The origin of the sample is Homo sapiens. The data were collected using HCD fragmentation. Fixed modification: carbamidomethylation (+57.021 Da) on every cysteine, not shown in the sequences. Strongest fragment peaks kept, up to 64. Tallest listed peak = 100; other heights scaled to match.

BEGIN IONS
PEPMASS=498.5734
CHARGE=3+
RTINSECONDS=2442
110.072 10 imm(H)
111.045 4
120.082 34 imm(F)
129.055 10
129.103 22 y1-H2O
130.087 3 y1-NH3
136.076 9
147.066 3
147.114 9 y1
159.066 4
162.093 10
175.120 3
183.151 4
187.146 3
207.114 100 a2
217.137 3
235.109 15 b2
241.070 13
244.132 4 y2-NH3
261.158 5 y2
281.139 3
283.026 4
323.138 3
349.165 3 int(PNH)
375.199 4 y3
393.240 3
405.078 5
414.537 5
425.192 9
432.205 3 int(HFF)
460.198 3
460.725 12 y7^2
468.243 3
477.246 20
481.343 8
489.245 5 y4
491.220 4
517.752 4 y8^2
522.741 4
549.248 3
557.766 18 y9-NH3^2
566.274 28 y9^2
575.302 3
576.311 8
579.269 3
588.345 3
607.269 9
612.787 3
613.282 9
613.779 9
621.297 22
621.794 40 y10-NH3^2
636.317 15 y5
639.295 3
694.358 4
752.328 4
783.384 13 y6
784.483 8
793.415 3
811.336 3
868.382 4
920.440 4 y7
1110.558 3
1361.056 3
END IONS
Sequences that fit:
  SFQPNHFFNNNK: 99%
Formula: C68H92N20O19
Explained intensity: 59%
Protein: Intermembrane lipid transfer protein VPS13A (VPS13A, Q96RL7)
Protein's organism: Homo sapiens
Precursor neutral mass: 1492.698 Da
Stretches of unproven order: S1-F2